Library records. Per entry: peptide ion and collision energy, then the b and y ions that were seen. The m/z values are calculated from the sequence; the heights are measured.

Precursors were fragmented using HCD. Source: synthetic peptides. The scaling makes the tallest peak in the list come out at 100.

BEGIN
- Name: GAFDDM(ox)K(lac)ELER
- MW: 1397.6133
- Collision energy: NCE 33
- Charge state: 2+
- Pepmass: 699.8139
mz           I(rel)       Annotation
129.066      9            b2
175.119      100          y1
276.134      12           b3
417.246      12           y3
853.340      13           b7
982.382      24           b8
1095.466     36           b9
1224.509     30           b10
END

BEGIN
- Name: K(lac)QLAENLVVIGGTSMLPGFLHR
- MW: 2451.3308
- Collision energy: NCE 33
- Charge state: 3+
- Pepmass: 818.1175
mz           I(rel)       Annotation
175.119      17           y1
312.178      7            y2
321.676      1            b5 2+
329.182      25           b2
363.706      14           y6 2+
378.698      2            b6 2+
425.262      5            y3
435.240      14           b7 2+
442.266      13           b3
484.774      23           b8 2+
485.768      2            y8 2+
513.303      8            b4
534.308      14           b9 2+
572.330      3            y4
590.850      3            b10 2+
619.361      5            b11 2+
629.352      6            y5
636.830      4            y12 2+
642.346      6            b5
647.872      1            b12 2+
693.372      2            y13 2+
726.405      100          y6
756.389      32           b6
839.489      24           y7
869.473      44           b7
968.541      22           b8
970.525      22           y18 2+
970.529      22           y8
1057.561     23           y9
1067.609     13           b9
1158.609     10           y10
1180.694     2            b10
1215.630     25           y11
1272.652     82           y12
1385.736     34           y13
1484.804     20           y14
1583.873     2            y15
END

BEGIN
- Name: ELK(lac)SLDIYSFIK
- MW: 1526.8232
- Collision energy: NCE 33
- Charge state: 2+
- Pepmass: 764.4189
mz           I(rel)       Annotation
147.113      17           y1
243.134      7            b2
260.197      16           y2
407.265      15           y3
443.250      30           b3
494.297      29           y4
530.282      1            b4
643.356      4            y10 2+
643.366      4            b5
657.361      33           y5
770.445      24           y6
885.472      46           y7
998.556      33           y8
1085.588     100          y9
1285.704     21           y10
END